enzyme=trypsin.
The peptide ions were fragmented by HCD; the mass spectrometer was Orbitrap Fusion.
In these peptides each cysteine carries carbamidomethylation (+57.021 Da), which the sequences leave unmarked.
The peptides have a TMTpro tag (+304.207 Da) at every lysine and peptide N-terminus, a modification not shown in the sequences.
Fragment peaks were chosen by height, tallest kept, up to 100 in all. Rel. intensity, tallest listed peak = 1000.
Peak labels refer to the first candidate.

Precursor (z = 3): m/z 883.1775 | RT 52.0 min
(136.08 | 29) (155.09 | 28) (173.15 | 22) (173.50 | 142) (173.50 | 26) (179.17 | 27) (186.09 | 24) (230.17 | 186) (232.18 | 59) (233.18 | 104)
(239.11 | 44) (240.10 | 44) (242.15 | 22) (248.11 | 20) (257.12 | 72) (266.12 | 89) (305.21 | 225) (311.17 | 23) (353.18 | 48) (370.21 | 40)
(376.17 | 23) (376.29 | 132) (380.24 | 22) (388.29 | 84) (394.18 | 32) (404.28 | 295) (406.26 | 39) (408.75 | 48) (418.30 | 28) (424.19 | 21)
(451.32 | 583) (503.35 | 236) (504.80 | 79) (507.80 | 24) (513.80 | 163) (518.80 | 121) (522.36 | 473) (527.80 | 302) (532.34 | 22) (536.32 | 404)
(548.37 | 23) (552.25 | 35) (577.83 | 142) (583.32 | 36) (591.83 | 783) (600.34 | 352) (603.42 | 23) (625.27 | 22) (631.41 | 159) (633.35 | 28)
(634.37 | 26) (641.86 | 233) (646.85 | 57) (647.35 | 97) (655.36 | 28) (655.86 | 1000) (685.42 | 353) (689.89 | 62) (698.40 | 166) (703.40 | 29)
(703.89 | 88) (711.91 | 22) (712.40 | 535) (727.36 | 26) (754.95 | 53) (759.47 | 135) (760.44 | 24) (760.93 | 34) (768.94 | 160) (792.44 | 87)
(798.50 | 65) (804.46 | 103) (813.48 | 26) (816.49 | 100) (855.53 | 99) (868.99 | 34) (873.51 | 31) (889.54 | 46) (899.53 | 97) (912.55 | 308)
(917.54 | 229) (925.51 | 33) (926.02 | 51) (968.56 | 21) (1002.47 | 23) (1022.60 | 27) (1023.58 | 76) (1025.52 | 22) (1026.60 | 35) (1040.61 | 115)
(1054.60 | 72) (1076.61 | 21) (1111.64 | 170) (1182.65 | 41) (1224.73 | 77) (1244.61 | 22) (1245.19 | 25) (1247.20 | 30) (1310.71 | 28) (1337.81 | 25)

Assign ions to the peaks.
136.08: immonium Y
186.09: QG internal
239.11: TH internal
242.15: QL internal
257.12: QQ internal
266.12: HQ internal
305.21: cleaved tag
370.21: QQL internal
376.29: a1+
394.18: HQQ internal
404.28: b1+
424.19: QGTH internal
451.32: y1+
503.35: b2+
518.80: b7-H2O++
522.36: y2+
527.80: b7++
583.32: b8-NH3++
591.83: b8++
603.42: a3+
631.41: b3+
646.85: b9-H2O++
647.35: b9-NH3++
655.86: b9++
685.42: y3+
703.40: b10-H2O++
703.89: b10-NH3++
712.40: b10++
759.47: b4+
760.44: b11-NH3++
760.93: b11-NH3++ isotope
768.94: b11++
798.50: y4+
804.46: b12++
816.49: b5+
855.53: y5+
889.54: a6+
899.53: b6-H2O+
912.55: y6+
917.54: b6+
925.51: b15++
926.02: b15++ isotope
1023.58: y7-NH3+
1026.60: a7+
1040.61: y7+
1054.60: b7+
1111.64: y8+
1182.65: b8+
1224.73: y9+
1310.71: b9+
1337.81: y10+

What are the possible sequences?
VVQQGTHQQLLAQGGLYAK
Confidence: near certain, 99%

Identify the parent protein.
ABC-type oligopeptide transporter ABCB9 (Abcb9, Q9QYJ4), residues 714 to 732.

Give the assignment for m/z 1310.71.
Ion: b9+. m/z: 1310.71. Corresponds to the first 9 residues (VVQQGTHQQ), charge 1+.